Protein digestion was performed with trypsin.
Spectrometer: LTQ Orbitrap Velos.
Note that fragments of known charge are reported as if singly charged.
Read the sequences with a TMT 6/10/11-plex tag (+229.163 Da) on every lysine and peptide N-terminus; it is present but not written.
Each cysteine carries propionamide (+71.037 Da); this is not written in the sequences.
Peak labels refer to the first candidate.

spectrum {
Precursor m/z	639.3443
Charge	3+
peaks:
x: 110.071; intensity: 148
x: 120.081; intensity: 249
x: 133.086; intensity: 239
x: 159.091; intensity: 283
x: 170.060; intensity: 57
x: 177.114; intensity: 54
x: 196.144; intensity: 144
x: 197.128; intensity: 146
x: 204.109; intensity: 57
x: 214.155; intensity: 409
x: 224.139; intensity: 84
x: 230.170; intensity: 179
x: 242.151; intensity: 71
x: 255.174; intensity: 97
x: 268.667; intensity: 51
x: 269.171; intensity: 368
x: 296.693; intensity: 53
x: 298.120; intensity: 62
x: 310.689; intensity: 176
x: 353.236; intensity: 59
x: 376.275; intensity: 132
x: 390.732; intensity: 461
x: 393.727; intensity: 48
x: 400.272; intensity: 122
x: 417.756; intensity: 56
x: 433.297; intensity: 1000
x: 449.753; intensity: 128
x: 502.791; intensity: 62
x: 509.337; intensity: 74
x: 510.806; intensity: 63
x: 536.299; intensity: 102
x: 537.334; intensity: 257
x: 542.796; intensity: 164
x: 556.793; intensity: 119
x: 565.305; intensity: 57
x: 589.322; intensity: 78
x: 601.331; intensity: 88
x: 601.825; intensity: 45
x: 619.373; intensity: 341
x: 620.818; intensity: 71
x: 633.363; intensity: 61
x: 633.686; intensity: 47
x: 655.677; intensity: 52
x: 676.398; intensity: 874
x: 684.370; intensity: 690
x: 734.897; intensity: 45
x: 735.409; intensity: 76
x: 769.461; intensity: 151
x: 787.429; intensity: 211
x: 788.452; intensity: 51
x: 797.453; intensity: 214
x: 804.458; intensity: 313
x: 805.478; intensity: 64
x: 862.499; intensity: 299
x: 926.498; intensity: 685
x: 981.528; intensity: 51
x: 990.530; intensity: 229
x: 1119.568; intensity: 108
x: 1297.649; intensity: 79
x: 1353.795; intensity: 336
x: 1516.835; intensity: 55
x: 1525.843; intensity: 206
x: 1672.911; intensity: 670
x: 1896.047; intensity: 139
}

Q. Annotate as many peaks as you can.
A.
110.071: H immonium
159.091: W immonium
230.170: whole tag
269.171: b3++
376.275: y1
400.272: b2
433.297: y2
509.337: a3
537.334: b3
556.793: b7++
619.373: y3
620.818: b8++
676.398: y4
684.370: b4
769.461: a5
787.429: y5-NH3
797.453: b5
804.458: y5
862.499: b6-CH4SO
926.498: b6
990.530: y6
1119.568: y7
1297.649: b9

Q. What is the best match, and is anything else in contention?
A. VAHM[Oxidation]IEWQGWGK
ID confidence: confident, 99%

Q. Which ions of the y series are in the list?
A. y1, y2, y3, y4, y5, y6 and y7.